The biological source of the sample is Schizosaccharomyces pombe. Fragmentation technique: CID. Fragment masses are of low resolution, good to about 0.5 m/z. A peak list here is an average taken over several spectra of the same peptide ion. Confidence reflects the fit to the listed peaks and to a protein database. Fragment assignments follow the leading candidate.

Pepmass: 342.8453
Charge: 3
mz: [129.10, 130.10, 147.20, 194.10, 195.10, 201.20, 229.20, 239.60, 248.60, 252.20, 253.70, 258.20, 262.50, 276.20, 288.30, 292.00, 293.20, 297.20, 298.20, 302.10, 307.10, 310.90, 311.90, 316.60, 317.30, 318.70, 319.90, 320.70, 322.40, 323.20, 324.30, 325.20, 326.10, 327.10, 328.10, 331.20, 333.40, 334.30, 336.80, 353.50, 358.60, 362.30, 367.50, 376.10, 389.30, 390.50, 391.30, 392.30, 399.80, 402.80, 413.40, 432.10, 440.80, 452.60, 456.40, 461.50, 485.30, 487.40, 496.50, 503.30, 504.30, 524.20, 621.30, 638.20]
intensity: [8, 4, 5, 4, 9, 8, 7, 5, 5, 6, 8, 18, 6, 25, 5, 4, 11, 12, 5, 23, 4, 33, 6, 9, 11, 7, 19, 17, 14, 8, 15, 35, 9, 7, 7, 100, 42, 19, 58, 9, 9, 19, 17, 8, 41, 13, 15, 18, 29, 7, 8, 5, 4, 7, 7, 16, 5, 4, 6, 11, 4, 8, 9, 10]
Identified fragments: 331.20 -> y6^2, 336.80 -> prec-18^3, 389.30 -> y3, 310.90 -> b6-18^2, 399.80 -> y7^2, 276.20 -> y2, 319.90 -> b6^2, 258.20 -> y2-18, 503.30 -> y4, 638.20 -> b6, 253.70 -> b5-18^2, 376.10 -> b7^2, 524.20 -> b5, 201.20 -> a2, 456.40 -> y8^2, 229.20 -> b2, 252.20 -> y4^2, 147.20 -> y1, 440.80 -> b8^2, 504.30 -> y4+i
Likeliest peptide: DLHGTNLEK
Posterior probability: 99%
Next best: none found
PTMs: none
Monoisotopic mass: 1025.5142 Da
Backbone bonds with an ion: 7 of 8
Order taken from the database: G4-T5